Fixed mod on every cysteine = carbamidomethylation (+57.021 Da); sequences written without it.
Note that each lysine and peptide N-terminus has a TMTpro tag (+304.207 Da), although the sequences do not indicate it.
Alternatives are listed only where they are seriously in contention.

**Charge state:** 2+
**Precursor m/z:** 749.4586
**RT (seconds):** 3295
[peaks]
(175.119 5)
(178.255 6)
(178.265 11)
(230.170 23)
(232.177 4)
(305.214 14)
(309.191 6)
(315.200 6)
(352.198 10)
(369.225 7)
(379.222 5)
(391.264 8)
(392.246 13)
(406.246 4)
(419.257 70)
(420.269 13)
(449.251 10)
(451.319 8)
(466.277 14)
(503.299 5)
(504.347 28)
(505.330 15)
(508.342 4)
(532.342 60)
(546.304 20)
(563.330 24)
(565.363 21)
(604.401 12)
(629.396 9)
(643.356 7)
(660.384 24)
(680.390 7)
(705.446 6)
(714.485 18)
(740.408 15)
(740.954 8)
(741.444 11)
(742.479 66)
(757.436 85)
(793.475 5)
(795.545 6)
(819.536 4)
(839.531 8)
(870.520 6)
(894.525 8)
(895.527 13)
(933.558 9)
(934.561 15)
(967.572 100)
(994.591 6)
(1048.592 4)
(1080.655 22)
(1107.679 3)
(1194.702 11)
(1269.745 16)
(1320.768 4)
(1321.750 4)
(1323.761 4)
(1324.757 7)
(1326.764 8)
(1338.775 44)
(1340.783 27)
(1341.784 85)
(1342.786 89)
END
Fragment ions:
y_1 +K: 451.319
y_2 +G: 508.342
y_3 +G: 565.363
y_4 +D: 680.390
y_5 +L: 793.475
y_6 +T: 894.525
b_1 +S: 392.246
b_2 +L: 505.330
b_3 +V: 604.401
b_4 +T: 705.446
b_6 +LD: 933.558
p-NH3²⁺: 740.954
cleaved tag: 305.214
Likeliest peptide: SLVTLDGGK
How sure: 0.90
Modifications: only the fixed ones
Molecular formula: C54[13C]14H118N12[15N]4O20
Bond coverage: 8 of 8
Protein match: Fatty acid-binding protein, heart (Fabp3, P11404)
Position in protein: 83-91
Stretches of unproven order: none
Probably co-isolated: NLPLPPPPPPR/2 at m/z 749.96, with y_1 175.119, y_3 369.225, y_4 466.277, b_2 532.342, y_5 563.330, b_3 629.396, y_6 660.384, b_4 742.479, y_7 757.436, b_5 839.531, y_8 870.520, y_9 967.572, y_10 1080.655

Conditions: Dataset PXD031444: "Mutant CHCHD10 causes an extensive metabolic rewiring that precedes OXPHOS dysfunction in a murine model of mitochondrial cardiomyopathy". The sample material stems from Mus musculus. Experimental condition: material: heart. Peptides were generated by digestion with trypsin. Spectra were acquired by HCD fragmentation; the instrument was Orbitrap Fusion Lumos.